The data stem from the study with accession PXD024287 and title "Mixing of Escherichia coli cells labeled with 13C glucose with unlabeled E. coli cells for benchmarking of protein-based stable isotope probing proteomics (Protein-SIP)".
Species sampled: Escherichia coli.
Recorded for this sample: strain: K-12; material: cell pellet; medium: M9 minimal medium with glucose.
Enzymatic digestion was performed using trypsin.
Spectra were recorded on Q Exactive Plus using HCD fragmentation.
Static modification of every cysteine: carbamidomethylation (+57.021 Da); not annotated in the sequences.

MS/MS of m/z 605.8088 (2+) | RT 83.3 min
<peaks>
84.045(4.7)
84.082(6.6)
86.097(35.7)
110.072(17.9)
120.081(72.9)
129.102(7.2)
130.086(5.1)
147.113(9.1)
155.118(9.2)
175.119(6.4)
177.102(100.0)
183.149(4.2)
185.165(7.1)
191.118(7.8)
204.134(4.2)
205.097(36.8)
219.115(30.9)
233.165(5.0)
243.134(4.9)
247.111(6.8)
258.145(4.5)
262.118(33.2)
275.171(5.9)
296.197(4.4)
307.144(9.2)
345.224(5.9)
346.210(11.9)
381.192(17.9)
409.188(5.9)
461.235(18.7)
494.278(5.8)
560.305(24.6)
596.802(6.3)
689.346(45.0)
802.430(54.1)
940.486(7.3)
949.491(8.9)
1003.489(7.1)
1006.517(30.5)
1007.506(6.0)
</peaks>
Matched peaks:
m/z 147.11: y1
m/z 275.17: y2
m/z 346.21: y3
m/z 461.24: y4
m/z 560.31: y5
m/z 689.35: y6
m/z 802.43: y7
m/z 949.49: y8
m/z 1006.52: y9
m/z 205.10: b2
m/z 262.12: b3
m/z 409.19: b4
m/z 129.10: y1-H2O
m/z 130.09: y1-NH3
m/z 258.15: y2-NH3
m/z 177.10: a2
m/z 381.19: a4
m/z 596.80: precursor-H2O(2+)
m/z 243.13: internal LE
m/z 84.05: imm E-H2O
m/z 84.08: imm K-NH3
m/z 86.10: imm L/I
m/z 120.08: imm F
Leading candidate: GFGFLEVDAQK (0.99)
Mods: none
Elemental formula: C56H83N13O17
Monoisotopic mass: 1209.6030 Da
Precursor mass error: +0.0 ppm
Matched intensity: 79%
Bonds covered: 9 of 10
Order taken from the database: G1-F2